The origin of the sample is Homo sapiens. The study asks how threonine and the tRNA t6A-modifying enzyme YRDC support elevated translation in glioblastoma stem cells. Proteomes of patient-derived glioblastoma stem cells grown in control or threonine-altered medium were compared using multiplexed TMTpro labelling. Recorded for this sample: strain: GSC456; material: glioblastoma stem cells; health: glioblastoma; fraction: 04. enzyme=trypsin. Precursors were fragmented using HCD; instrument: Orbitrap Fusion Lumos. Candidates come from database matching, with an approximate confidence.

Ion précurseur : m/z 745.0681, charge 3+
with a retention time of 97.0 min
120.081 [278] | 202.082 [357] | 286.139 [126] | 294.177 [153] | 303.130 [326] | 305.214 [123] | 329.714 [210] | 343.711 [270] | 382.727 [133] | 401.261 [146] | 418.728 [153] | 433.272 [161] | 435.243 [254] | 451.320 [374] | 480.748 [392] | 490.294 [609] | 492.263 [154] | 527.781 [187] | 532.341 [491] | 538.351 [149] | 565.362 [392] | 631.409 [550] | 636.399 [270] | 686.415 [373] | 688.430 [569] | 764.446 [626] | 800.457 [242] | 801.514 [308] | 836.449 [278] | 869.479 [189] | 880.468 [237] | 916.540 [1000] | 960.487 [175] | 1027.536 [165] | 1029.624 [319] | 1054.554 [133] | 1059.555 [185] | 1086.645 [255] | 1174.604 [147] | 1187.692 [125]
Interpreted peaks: y1 = 451.320 | y2 = 538.351 | y4 = 764.446 | y4++ = 382.727 | b5 = 836.449 | b7 = 1054.554 | immonium F = 120.081 | cleaved tag = 305.214
Proposed peptide: [+304.2071]-IVDGM[+15.9949]FAVC[+57.0215]GVPESK[+304.2071] (90%)
Modifications: a TMTpro tag on the N-terminus, oxidation on M5, carbamidomethylation on C9 and a TMTpro tag on K15
Formula: C86[13C]14H163N19[15N]4O29S2
Monoisotopic mass: 2232.1780 Da
Error: +2.0 ppm
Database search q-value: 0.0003
Protein: Histidine--tRNA ligase, mitochondrial (HARS2, P49590)
Position in protein: 217-231
Species: Homo sapiens
Neutral mass: 2232.182 Da
Order not shown by the fragments: I1-M5, F6-A7, V8-V11, P12-E13
Likely also present: [+304.2071]-ANPVNC[+57.0215]VFFDEANK[+304.2071] (3+), giving b2 = 490.294 | y2 = 565.362 | y3 = 636.399 | b4 = 686.415 | b5 = 800.457 | y5 = 880.468 | b6 = 960.487 | y6 = 1027.536 | b7 = 1059.555 | y7 = 1174.604